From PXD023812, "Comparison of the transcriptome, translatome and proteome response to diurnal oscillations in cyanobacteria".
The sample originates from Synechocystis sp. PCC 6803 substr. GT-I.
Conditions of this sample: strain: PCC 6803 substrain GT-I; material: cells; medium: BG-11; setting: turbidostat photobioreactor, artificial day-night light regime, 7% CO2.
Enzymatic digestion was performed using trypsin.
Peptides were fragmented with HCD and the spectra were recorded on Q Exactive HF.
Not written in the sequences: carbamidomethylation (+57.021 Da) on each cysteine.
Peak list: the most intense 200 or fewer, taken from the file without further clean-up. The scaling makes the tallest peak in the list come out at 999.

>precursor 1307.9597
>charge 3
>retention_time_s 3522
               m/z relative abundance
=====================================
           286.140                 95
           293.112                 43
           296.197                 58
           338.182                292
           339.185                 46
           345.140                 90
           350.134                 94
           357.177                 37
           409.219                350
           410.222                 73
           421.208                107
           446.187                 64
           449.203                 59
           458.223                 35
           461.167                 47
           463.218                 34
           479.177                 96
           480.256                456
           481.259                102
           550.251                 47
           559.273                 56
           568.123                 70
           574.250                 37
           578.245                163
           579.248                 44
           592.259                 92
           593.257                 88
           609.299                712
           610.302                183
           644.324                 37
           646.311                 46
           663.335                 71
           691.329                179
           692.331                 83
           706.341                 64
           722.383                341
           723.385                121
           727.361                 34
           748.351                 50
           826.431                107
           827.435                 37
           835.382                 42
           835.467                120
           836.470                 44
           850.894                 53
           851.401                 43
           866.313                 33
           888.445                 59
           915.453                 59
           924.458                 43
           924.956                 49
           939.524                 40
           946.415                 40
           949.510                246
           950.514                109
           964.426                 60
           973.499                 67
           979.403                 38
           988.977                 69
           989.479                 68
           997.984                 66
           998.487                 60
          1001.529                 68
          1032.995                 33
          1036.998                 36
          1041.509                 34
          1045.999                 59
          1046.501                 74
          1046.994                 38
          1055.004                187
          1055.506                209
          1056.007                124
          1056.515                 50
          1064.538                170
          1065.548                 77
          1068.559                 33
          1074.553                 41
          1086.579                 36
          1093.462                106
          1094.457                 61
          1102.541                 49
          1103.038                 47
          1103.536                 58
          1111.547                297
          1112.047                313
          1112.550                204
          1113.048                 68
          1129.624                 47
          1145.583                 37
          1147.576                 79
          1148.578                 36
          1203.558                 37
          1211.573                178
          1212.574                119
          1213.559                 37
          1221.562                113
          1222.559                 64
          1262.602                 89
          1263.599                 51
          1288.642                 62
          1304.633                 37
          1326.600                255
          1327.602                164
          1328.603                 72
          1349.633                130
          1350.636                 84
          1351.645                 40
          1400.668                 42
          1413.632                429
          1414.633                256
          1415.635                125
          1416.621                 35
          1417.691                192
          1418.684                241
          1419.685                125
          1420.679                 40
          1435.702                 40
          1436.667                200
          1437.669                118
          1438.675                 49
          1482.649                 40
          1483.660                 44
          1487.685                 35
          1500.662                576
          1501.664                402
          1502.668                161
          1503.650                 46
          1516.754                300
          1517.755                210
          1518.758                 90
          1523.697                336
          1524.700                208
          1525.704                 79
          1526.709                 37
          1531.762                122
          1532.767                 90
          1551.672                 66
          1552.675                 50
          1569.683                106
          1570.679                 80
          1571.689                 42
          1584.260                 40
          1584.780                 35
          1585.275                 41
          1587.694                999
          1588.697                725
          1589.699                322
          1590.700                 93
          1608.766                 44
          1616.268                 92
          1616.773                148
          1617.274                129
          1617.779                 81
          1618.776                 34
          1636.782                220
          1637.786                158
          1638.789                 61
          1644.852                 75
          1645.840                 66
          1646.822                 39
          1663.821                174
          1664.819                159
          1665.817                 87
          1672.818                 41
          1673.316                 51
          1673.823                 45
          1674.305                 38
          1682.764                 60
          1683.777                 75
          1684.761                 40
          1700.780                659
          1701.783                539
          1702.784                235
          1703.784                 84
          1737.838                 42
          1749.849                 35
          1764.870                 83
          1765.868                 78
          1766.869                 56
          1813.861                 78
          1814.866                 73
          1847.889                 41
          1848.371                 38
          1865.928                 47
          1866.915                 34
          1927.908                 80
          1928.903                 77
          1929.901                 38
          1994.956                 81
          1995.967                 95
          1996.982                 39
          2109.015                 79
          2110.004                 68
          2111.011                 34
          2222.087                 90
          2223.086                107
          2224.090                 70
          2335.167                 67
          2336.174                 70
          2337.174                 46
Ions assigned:
338.182  y2 +YR
409.219  y3 +A
480.256  y4 +A
609.299  y5 +E
722.383  y6 +I
835.467  y7 +L
949.510  y8 +N
1064.538  y9 +D
1211.573  y10 +M[Oxidation]
1326.600  y11 +D
1413.632  y12 +S
1500.662  y13 +S
1587.694  y14 +S
1700.780  y15 +L
850.894  y15^2+
1813.861  y16 +I
1927.908  y17 +N
1203.558  y21^2+
1616.268  y29^2+
1672.818  y30^2+ +I
286.140  b3 +VEG
449.203  b4 +Y
578.245  b5 +E
691.329  b6 +I
748.351  b7 +G
835.382  b8 +S
964.426  b9 +E
1093.462  b10 +E
1221.562  b11 +K
1417.691  b13 +PV
1516.754  b14 +V
1663.821  b15 +F
1764.870  b16 +T
1865.928  b17 +T
1994.956  b18 +E
997.984  b18^2+
2109.015  b19 +N
1055.004  b19^2+
2222.087  b20 +I
1111.547  b20^2+
2335.167  b21 +L
1147.576  y10-CH4SO
1262.602  y11-CH4SO
1349.633  y12-CH4SO
1436.667  y13-CH4SO
1482.649  y13-H2O
1523.697  y14-CH4SO
1569.683  y14-H2O
1636.782  y15-CH4SO
1682.764  y15-H2O
946.415  b9-H2O
1400.668  b13-NH3
924.458  b17-H2O^2+
988.977  b18-H2O^2+
1045.999  b19-H2O^2+
1102.541  b20-H2O^2+
421.208  a4
550.251  a5
663.335  a6
293.112  internal YE
296.197  internal PVV
345.140  internal TEN
350.134  internal EGY
357.177  internal ENI
446.187  internal TTEN
458.223  internal TENI
463.218  internal GYEI
479.177  internal EGYE
339.185  y2 iso1
410.222  y3 iso1
481.259  y4 iso1
579.248  b5 iso1
610.302  y5 iso1
692.331  b6 iso1
723.385  y6 iso1
836.470  y7 iso1
851.401  y15^2+ iso1
924.956  b17-H2O^2+ iso1
950.514  y8 iso1
989.479  b18-H2O^2+ iso1
998.487  b18^2+ iso1
1046.501  b19-H2O^2+ iso1
1046.994  b19-H2O^2+ iso2
1055.506  b19^2+ iso1
1056.007  b19^2+ iso2
1056.515  b19^2+ iso3
1065.548  y9 iso1
1094.457  b10 iso1
1103.038  b20-H2O^2+ iso1
1103.536  b20-H2O^2+ iso2
1112.047  b20^2+ iso1
1112.550  b20^2+ iso2
1113.048  b20^2+ iso3
1148.578  y10-CH4SO iso1
1212.574  y10 iso1
1222.559  b11 iso1
1263.599  y11-CH4SO iso1
1327.602  y11 iso1
1328.603  y11 iso2
1350.636  y12-CH4SO iso1
1351.645  y12-CH4SO iso2
1414.633  y12 iso1
1415.635  y12 iso2
1418.684  b13 iso1
1419.685  b13 iso2
1420.679  b13 iso3
1437.669  y13-CH4SO iso1
1438.675  y13-CH4SO iso2
1483.660  y13-H2O iso1
1501.664  y13 iso1
1502.668  y13 iso2
1517.755  b14 iso1
1518.758  b14 iso2
1524.700  y14-CH4SO iso1
1525.704  y14-CH4SO iso2
1526.709  y14-CH4SO iso3
1570.679  y14-H2O iso1
1571.689  y14-H2O iso2
1588.697  y14 iso1
1589.699  y14 iso2
1590.700  y14 iso3
1616.773  y29^2+ iso1
1617.274  y29^2+ iso2
1617.779  y29^2+ iso3
1637.786  y15-CH4SO iso1
1638.789  y15-CH4SO iso2
1664.819  b15 iso1
1665.817  b15 iso2
1673.316  y30^2+ iso1
1673.823  y30^2+ iso2
1683.777  y15-H2O iso1
1701.783  y15 iso1
1702.784  y15 iso2
1703.784  y15 iso3
1765.868  b16 iso1
1766.869  b16 iso2
1814.866  y16 iso1
1928.903  y17 iso1
1929.901  y17 iso2
1995.967  b18 iso1
1996.982  b18 iso2
2110.004  b19 iso1
2111.011  b19 iso2
2223.086  b20 iso1
2224.090  b20 iso2
2336.174  b21 iso1
2337.174  b21 iso2
Shortlist:
- VEGYEIGSEEKPVVFTTENILSSSDM[Oxidation]DNLIEAAYR, secure
Elemental formula: C170H265N41O63S; Share of listed intensity explained: 88%; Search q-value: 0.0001; Protein: Phycobilisome rod-core linker polypeptide CpcG (cpcG, P73093); Location: 17-51; Species: Synechocystis sp.; Residues the ladder does not order: V1-G3, P12-V13, Y34-R35